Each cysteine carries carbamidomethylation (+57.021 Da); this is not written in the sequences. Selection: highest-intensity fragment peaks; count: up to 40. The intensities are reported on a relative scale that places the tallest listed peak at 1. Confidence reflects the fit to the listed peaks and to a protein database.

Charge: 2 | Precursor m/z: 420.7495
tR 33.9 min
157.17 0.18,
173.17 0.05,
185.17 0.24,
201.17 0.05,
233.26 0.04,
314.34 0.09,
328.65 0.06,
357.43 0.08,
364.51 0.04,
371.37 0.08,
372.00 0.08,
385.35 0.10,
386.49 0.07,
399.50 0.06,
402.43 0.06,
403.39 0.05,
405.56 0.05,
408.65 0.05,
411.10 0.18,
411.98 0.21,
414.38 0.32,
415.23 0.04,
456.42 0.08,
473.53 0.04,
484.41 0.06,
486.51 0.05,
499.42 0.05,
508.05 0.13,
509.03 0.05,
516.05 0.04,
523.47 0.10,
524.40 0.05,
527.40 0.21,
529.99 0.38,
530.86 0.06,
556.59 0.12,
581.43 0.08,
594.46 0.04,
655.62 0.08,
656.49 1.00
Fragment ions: y3 = 357.43, y5 = 527.40, y6 = 656.49, b2 = 185.17, b3 = 314.34, b4 = 385.35, b5 = 484.41, a2 = 157.17, prec-H2O(2+) = 411.98
Putative peptide: ALEAVFGK(+6) - probable
Modifications: a heavy SILAC label on K8
Formula: C33[13C]6H63N9O11
Calculated mass: 839.4848 Da
Matched intensity: 45%
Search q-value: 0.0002
Protein match: RNA-binding motif protein, X chromosome (RBMX, P38159)
Location: 23-30
Order taken from the database: A1-L2, F6-K8

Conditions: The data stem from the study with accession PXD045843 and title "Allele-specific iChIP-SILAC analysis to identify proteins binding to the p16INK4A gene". Sample origin: Homo sapiens. Sample details: strain: HCT116; material: cells; treatment: anti-FLAG immunoprecipitation (iChIP of p16INK4A locus). The digesting enzyme was trypsin. Note that the data were acquired on LTQ Orbitrap Velos with CID fragmentation. The fragment scans are low resolution (about ±0.5 m/z).